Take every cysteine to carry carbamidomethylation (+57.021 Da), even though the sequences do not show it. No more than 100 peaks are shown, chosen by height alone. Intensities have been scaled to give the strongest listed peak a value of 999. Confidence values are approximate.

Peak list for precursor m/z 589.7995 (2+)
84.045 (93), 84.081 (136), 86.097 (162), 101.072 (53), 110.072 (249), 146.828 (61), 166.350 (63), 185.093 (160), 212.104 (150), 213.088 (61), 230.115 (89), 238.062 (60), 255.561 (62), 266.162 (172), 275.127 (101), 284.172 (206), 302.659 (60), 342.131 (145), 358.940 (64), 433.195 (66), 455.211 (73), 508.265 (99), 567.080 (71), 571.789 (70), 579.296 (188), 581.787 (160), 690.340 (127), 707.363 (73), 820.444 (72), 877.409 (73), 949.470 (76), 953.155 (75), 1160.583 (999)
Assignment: QTELQASHHK - near certain
Modified residues: none; Formula: C49H79N17O17; Precursor mass error: +0.4 ppm; Share of listed intensity explained: 56%; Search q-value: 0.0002; Protein's organism: Enterobacter cloacae; Residues the ladder does not order: Q1-T2, S7-H8, H9-K10
Labelled peaks: 84.045 imm(E-H2O) | 84.081 imm(K-NH3) | 86.097 imm(L/I) | 101.072 a1 | 110.072 imm(H) | 212.104 b2-H2O | 213.088 b2-NH3 | 230.115 b2 | 266.162 y2-H2O | 275.127 internal HH | 284.172 y2 | 342.131 b3-NH3 | 433.195 internal ASHH | 455.211 b4-NH3 | 508.265 y4 | 579.296 y5 | 690.340 y6-NH3 | 707.363 y6 | 820.444 y7 | 877.409 b8-H2O | 949.470 y8

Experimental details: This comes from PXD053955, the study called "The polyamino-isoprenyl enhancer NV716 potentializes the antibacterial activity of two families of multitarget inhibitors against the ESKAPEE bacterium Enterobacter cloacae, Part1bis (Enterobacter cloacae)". Origin (species): Enterobacter cloacae. Recorded for this sample: strain: ATCC 23355; material: cell lysate; extract: streptavidin enrichment of click-labelled proteins. The protease here was trypsin. Instrument used: Q Exactive Plus. These are deconvoluted peaks, so an ion of higher charge, the precursor included, can appear at its 1+ m/z.